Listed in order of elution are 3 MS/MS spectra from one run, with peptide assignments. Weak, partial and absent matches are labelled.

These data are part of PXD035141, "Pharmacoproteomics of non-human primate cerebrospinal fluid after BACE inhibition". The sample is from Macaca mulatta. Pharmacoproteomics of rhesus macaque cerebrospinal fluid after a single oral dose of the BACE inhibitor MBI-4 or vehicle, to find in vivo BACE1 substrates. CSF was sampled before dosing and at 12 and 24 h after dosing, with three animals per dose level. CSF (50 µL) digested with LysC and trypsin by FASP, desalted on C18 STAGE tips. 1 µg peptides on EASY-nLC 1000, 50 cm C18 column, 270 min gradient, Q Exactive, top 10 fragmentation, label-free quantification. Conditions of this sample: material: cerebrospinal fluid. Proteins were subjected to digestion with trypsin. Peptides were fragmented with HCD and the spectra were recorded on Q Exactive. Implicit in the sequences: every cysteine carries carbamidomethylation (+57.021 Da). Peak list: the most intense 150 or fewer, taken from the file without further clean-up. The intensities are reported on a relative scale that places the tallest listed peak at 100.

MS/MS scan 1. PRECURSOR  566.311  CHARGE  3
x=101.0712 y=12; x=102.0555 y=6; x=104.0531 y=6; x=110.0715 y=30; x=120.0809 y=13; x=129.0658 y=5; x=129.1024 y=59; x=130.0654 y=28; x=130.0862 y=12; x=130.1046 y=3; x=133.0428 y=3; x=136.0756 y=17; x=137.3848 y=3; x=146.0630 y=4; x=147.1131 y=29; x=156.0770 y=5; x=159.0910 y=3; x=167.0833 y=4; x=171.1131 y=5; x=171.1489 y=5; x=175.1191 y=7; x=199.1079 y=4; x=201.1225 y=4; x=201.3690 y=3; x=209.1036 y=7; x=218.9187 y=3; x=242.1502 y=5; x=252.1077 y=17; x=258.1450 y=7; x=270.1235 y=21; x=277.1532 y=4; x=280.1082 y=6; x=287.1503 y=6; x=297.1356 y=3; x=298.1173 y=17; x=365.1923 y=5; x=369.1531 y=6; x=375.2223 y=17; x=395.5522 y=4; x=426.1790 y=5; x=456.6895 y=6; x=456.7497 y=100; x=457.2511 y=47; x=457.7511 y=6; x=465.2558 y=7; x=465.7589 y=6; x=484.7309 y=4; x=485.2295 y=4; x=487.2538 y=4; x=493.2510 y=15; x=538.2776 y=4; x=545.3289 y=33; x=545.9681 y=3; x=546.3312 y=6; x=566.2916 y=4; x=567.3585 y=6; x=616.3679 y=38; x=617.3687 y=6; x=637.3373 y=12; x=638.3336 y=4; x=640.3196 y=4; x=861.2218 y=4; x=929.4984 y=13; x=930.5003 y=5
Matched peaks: 101.0712 Imm-Q | 110.0715 Imm-H | 120.0809 Imm-F | 129.1024 y1-H2O | 130.0862 y1-NH3 | 130.1046 y1-H2O M+1 | 147.1131 y1 | 252.1077 b2 | 258.1450 y2-NH3 | 365.1923 b3 | 465.2558 y8(2+) | 465.7589 y8(2+) M+1 | 493.2510 b4 | 640.3196 b5 | 929.4984 y8 | 930.5003 y8 M+1
Rank 1: (+43.01)-AHIQFKPTLSQQQK
Probability: 40%
Alternatives: anything else [60%]

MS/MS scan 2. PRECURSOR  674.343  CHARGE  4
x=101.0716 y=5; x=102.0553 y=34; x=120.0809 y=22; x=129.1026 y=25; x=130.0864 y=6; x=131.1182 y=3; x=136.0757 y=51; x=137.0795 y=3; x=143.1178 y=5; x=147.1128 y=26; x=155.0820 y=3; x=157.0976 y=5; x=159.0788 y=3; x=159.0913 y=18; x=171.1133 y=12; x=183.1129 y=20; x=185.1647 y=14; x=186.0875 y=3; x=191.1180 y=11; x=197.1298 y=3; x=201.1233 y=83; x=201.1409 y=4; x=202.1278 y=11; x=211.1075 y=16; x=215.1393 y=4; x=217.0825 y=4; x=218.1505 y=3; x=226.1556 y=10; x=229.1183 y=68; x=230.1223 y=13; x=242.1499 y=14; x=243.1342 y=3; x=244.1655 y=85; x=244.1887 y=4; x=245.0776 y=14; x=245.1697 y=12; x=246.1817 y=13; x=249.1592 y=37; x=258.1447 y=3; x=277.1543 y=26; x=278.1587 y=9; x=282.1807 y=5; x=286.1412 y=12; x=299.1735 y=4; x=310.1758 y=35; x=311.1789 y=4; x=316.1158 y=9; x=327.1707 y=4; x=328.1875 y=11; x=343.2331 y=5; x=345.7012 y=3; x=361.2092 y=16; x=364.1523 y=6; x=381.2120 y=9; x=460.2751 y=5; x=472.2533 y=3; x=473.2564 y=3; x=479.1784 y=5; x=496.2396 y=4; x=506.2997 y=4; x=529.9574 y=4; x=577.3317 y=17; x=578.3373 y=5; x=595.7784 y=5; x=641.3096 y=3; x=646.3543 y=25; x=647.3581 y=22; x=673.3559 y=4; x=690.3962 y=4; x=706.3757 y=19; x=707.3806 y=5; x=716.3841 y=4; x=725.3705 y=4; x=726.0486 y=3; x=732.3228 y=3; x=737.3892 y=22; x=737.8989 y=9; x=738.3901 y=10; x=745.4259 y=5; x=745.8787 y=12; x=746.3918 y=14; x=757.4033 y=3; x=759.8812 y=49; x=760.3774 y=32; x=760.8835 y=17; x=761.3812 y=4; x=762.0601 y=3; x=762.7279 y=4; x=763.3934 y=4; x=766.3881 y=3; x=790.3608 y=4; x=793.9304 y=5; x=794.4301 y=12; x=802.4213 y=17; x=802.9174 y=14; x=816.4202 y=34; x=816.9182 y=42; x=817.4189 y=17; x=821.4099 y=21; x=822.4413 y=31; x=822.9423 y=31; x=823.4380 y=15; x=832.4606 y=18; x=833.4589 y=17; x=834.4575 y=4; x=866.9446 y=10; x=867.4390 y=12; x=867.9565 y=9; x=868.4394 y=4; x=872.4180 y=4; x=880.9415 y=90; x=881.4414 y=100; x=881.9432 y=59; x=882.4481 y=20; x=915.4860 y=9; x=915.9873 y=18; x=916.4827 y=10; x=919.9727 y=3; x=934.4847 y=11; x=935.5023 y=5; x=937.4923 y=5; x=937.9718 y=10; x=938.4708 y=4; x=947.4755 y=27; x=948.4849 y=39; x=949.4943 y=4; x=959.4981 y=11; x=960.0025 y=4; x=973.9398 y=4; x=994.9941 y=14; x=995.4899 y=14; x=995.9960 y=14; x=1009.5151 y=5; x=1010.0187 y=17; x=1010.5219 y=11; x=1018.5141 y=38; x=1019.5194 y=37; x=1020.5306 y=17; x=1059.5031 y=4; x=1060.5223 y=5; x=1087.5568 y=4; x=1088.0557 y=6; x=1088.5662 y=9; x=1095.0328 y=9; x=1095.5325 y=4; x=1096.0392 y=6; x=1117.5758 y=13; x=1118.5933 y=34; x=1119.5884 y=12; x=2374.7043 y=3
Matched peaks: 102.0553 Imm-E | 120.0809 Imm-F | 129.1026 y1-H2O | 130.0864 y1-NH3 | 136.0757 Imm-Y | 137.0795 Imm-Y M+1 | 147.1128 y1 | 226.1556 y2-H2O | 244.1655 y2 | 245.1697 y2 M+1 | 316.1158 internal DEA | 343.2331 y3 | 364.1523 internal EAY | 479.1784 internal DEAY | 506.2997 y4 | 577.3317 y5 | 578.3373 y5 M+1 | 706.3757 y6 | 707.3806 y6 M+1 | 759.8812 b13(2+) | 760.3774 b13(2+) M+1 | 760.8835 b13(2+) M+2 | 761.3812 b13(2+) M+3 | 816.4202 b14(2+) | 816.9182 b14(2+) M+1 | 817.4189 b14(2+) M+2 | 821.4099 y7 | 872.4180 b15-NH3(2+) | 880.9415 b15(2+) | 881.4414 b15(2+) M+1 | 881.9432 b15(2+) M+2 | 882.4481 b15(2+) M+3 | 934.4847 y8 | 937.4923 b16(2+) | 994.9941 b17(2+) | 995.4899 b17(2+) M+1 | 995.9960 b17(2+) M+2 | 1059.5031 b18(2+) | 1095.0328 b19(2+) | 1095.5325 b19(2+) M+1 | 1096.0392 b19(2+) M+2
Rank 1: TESLVNRRPCFSALELDEAYVPK
Probability: 90%

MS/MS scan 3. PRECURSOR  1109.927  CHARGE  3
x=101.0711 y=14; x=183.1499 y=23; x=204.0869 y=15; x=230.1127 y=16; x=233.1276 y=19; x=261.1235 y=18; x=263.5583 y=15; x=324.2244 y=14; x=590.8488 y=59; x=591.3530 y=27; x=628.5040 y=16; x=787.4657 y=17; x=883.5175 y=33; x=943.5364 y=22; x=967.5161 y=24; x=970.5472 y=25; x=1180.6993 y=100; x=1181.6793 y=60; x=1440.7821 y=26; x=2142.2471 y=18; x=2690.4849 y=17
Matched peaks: 101.0711 Imm-Q | 233.1276 internal PY-CO | 261.1235 internal PY | 590.8488 y11(2+) | 591.3530 y11(2+) M+1 | 787.4657 b6 | 883.5175 y8 | 943.5364 b8 | 970.5472 y9 | 1180.6993 y11 | 1440.7821 y13
Rank 1: LYHFLLGVQSLDAAELDPYPLSPELQGVIK via the M+2 peak
Probability: 45%
Alternatives: LYHFLLGVQ(+0.98)SLDAAELDPYPLSPELQGVIK via the M+1 peak [10%]; anything else [45%]
A deamidated peptide is hard to tell from a heavier isotope of the unmodified one.